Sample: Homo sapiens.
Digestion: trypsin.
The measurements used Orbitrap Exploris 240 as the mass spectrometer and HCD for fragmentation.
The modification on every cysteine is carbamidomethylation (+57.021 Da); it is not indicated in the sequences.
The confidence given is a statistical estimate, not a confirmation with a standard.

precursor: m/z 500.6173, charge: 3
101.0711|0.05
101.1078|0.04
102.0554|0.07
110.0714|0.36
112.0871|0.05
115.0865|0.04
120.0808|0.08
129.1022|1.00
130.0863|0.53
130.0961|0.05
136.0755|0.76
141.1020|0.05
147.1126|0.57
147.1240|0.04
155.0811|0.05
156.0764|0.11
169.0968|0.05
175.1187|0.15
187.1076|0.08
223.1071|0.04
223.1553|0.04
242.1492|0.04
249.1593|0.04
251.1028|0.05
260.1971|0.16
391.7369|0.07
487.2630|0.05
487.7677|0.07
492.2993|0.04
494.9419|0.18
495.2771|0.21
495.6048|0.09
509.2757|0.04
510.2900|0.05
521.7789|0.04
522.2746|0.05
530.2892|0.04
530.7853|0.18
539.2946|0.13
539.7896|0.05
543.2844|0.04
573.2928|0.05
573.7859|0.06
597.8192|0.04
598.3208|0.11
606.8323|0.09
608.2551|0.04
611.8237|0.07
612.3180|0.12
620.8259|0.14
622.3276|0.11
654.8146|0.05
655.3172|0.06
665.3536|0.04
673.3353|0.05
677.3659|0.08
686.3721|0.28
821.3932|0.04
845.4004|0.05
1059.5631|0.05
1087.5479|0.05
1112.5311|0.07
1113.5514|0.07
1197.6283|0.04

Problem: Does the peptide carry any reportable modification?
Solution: No.

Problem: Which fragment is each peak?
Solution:
b2++ 129.1022
immonium Y 136.0755
y1 147.1126
y1-NH3 130.0863
y11++ 686.3721
p-NH3+++ isotope 495.2771
b9-NH3++ 530.7853
p-NH3+++ 494.9419
y2 260.1971
b10++ 620.8259
b9++ 539.2946
b10-NH3++ 612.3180
y10++ 622.3276
b11++ 677.3659
b10-H2O++ 611.8237
int(YS) 251.1028
y9 1087.5479
y4 510.2900
int(PG) 155.0811
immonium R-NH3 112.0871
b8-NH3++ 487.2630
b9-H2O 1059.5631
int(YS-CO) 223.1071
a1 101.1078
b9-H2O++ 530.2892

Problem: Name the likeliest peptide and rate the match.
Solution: {"KKRPPGYYSYLK": "99%"}

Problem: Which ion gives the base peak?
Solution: The identity of the m/z 129.1022 peak is b2++: the first 2 residues (KK), charge 2+.

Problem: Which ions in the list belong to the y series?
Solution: y1, y2, y4, y9, y10 and y11.